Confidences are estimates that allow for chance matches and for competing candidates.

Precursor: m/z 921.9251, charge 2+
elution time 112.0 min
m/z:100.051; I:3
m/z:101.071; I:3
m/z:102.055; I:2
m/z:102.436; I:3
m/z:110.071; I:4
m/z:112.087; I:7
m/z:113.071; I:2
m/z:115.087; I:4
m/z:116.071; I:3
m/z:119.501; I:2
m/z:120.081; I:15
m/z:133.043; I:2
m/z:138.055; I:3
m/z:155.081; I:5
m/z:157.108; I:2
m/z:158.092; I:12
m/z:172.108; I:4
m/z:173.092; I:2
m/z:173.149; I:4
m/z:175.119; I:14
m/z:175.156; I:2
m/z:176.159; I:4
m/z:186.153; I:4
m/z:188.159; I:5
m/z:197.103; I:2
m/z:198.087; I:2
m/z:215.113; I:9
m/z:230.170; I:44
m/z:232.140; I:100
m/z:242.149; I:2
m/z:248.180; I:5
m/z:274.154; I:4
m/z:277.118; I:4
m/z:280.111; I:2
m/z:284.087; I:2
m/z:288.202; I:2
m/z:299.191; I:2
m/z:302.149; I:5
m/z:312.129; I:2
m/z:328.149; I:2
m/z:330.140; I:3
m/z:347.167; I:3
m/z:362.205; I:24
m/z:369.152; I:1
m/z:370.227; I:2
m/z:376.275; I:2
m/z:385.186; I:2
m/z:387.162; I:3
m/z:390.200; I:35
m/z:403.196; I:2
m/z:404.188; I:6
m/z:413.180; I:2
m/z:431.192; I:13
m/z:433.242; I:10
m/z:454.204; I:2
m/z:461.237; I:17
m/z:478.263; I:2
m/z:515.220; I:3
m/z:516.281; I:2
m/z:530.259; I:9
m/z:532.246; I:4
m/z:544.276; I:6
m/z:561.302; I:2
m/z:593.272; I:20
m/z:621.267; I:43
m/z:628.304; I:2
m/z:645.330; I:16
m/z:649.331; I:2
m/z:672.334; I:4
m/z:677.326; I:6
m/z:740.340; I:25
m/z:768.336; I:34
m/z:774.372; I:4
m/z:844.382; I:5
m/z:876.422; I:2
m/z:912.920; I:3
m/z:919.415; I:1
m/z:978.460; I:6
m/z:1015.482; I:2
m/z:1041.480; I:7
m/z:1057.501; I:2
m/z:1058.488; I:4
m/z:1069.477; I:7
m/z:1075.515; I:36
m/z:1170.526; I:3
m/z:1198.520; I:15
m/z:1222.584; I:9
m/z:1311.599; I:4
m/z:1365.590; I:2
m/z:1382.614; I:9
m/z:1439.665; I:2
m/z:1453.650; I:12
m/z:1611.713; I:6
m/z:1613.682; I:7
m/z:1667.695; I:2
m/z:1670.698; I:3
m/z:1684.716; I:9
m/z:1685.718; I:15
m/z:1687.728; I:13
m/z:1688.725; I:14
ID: [TMT6plex]-C[Carbamidomethyl]AC[Carbamidomethyl]FPGFELQGDGR (99%)
Modifications: a TMT 6/10/11-plex tag on the N-terminus, carbamidomethylation on C1 and carbamidomethylation on C3
Elemental formula: C76[13C]4H120N21[15N]O24S2
Calculated mass: 1841.8392 Da
Matched intensity: 77%
Protein match: Fibulin-2 (Fbln2, P37889)
Residues: 619-632
Organism: Mus musculus
Order not shown by the fragments: G6-F7
Ions assigned:
m/z 175.119: y(1) +R
m/z 232.140: y(2) +G
m/z 347.167: y(3) +D
m/z 404.188: y(4) +G
m/z 532.246: y(5) +Q
m/z 645.330: y(6) +L
m/z 774.372: y(7) +E
m/z 978.460: y(9) +GF
m/z 1075.515: y(10) +P
m/z 1222.584: y(11) +F
m/z 1382.614: y(12) +C[Carbamidomethyl]
m/z 1453.650: y(13) +A
m/z 390.200: b(1) +[TMT6plex]-C[Carbamidomethyl]
m/z 461.237: b(2) +A
m/z 621.267: b(3) +C[Carbamidomethyl]
m/z 768.336: b(4) +F
m/z 1069.477: b(7) +PGF
m/z 1198.520: b(8) +E
m/z 1311.599: b(9) +L
m/z 1439.665: b(10) +Q
m/z 1611.713: b(12) +GD
m/z 157.108: y(1)-H2O
m/z 158.092: y(1)-NH3
m/z 215.113: y(2)-NH3
m/z 330.140: y(3)-NH3
m/z 387.162: y(4)-NH3
m/z 515.220: y(5)-NH3
m/z 628.304: y(6)-NH3
m/z 1057.501: y(10)-H2O
m/z 1058.488: y(10)-NH3
m/z 1365.590: y(12)-NH3
m/z 362.205: a(1)
m/z 433.242: a(2)
m/z 593.272: a(3)
m/z 740.340: a(4)
m/z 1041.480: a(7)
m/z 1170.526: a(8)
m/z 912.920: prec-H2O++
m/z 155.081: int(PG)
m/z 242.149: int(LQ)
m/z 277.118: int(FE)
m/z 302.149: int(FPG)
m/z 431.192: int(PGFE)
m/z 544.276: int(PGFEL)
m/z 672.334: int(PGFELQ)
m/z 101.071: imm(Q)
m/z 102.055: imm(E)
m/z 112.087: imm(R-NH3)
m/z 120.081: imm(F)
m/z 133.043: imm(C(cam))
m/z 230.170: cleaved tag

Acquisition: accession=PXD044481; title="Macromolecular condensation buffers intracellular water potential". Source organism: Mus musculus. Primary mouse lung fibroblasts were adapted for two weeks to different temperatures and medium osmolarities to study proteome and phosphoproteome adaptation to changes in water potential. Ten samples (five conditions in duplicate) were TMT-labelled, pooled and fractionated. Sample details: material: primary lung fibroblasts; tmt channels: control, hypoosmotic, hyperosmotic, low temperature, high temperature (duplicates) mixed in one run. The protein sample was treated with trypsin for digestion. Fragmentation was carried out by HCD, with Q Exactive as the instrument.